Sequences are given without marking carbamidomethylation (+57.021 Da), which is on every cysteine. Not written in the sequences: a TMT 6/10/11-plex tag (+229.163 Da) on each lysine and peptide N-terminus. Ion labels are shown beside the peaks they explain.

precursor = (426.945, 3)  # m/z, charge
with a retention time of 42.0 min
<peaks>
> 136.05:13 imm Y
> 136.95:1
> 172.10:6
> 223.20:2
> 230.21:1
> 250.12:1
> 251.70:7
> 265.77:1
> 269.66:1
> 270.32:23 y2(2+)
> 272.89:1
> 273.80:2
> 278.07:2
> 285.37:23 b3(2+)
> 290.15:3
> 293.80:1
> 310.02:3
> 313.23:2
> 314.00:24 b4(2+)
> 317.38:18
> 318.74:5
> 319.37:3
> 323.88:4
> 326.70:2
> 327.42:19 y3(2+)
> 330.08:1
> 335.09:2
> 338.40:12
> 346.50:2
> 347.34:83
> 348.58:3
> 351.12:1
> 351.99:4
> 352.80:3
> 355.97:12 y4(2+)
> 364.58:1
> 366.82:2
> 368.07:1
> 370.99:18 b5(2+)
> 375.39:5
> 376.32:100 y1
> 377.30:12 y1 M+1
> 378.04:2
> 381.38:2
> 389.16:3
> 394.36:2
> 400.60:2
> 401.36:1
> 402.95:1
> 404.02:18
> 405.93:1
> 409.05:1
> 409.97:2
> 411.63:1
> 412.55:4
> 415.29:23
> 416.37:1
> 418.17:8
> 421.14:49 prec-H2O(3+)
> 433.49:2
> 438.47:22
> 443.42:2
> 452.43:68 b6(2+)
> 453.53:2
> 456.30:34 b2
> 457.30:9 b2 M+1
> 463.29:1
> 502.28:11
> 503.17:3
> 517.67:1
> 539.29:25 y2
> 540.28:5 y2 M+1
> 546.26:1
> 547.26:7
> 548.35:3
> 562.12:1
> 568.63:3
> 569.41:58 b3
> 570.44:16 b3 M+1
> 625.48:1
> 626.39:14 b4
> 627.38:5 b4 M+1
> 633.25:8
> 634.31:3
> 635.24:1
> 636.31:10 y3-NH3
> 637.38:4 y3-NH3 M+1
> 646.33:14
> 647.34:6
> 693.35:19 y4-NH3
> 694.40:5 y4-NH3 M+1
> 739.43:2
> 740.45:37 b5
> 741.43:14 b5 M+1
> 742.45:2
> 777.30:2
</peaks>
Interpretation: LILGNYK
ID confidence: very likely
Molecular formula: C55[13C]8H105N11[15N]2O14; Theoretical neutral mass: 1277.8113 Da; Cleavages seen: 5 of 6; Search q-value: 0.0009; Observed mass: 1277.813 Da; Order not fixed by the main ion series: L1-I2

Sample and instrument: Sample source (organism): Homo sapiens. Experimental condition: material: cells (streptavidin-enriched proximity-labeled proteins); genotype: doxycycline-inducible AT1R-APEX overexpression; extract: biotin-streptavidin enrichment; method: TMT multiplexed labeling, Orbitrap. Protease for the digest: trypsin. The data were collected using CID fragmentation. Fragment masses are of low resolution, good to about 0.5 m/z.